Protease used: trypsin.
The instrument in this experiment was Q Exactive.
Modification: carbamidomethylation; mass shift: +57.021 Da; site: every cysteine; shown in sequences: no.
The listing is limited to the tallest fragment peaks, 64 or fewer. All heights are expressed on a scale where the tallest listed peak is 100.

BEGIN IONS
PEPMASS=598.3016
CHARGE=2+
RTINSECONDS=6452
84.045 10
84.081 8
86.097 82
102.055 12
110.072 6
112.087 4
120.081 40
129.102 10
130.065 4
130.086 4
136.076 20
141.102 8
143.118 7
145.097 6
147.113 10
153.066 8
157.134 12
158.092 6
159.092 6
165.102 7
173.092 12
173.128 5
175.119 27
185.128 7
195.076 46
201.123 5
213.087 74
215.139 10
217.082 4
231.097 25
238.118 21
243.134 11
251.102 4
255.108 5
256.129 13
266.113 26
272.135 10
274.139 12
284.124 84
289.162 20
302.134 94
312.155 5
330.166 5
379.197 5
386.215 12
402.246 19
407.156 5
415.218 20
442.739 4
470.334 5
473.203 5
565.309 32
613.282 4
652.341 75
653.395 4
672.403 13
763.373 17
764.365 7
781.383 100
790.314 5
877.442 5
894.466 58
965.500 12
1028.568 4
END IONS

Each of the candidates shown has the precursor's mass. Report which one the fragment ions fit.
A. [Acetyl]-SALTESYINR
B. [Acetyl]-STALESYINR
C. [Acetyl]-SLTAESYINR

B: [Acetyl]-STALESYINR.

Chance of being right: 99%
Fragment matches:
- 175.12: y1
- 289.16: y2
- 402.25: y3
- 565.31: y4
- 652.34: y5
- 781.38: y6
- 894.47: y7
- 965.50: y8
- 231.10: b2
- 302.13: b3
- 415.22: b4
- 158.09: y1-NH3
- 272.14: y2-NH3
- 763.37: y6-H2O
- 877.44: y7-NH3
- 213.09: b2-H2O
- 284.12: b3-H2O
- 613.28: b6-H2O
- 102.06: a1
- 274.14: a3
- 145.10: int. TA-CO
- 157.13: int. AL-CO
- 173.09: int. TA
- 185.13: int. AL
- 215.14: int. LE-CO
- 217.08: int. ES
- 243.13: int. LE
- 251.10: int. SY
- 312.16: int. LES-H2O
- 330.17: int. LES
- 84.05: Imm-E-H2O
- 86.10: Imm-L/I
- 112.09: Imm-R-NH3
- 136.08: Imm-Y